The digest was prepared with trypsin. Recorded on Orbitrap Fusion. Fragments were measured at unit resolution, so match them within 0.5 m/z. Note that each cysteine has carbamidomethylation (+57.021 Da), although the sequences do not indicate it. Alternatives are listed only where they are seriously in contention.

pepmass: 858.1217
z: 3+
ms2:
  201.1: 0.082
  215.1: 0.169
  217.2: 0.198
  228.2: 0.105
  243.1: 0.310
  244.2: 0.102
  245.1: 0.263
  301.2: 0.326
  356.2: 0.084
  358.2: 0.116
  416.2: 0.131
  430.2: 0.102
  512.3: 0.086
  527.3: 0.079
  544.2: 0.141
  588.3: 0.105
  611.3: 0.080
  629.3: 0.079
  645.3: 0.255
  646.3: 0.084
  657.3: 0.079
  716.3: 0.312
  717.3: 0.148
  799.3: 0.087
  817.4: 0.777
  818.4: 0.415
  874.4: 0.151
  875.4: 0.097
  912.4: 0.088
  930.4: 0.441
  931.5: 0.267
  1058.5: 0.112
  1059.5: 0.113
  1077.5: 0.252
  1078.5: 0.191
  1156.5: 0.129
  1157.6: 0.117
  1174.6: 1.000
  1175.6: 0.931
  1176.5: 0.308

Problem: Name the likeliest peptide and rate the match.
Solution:
  IELSSVTQAEINLPFITATQDGPK, probability 0.99

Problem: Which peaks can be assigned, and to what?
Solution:
mz,ion
215.1,a2
243.1,b2
301.2,y3
356.2,b3
416.2,y4
512.3,b5-18
527.3,y5-17
544.2,y5
611.3,b6-18
629.3,b6
645.3,y6
646.3,y6 iso1
716.3,y7
717.3,y7 iso1
799.3,y8-18
817.4,y8
818.4,y8 iso1
912.4,b9-17 or y9-18
930.4,y9
931.5,y9 iso1
1058.5,b10
1059.5,y10-18
1077.5,y10
1078.5,y10 iso1
1174.6,y11
1175.6,y11 iso1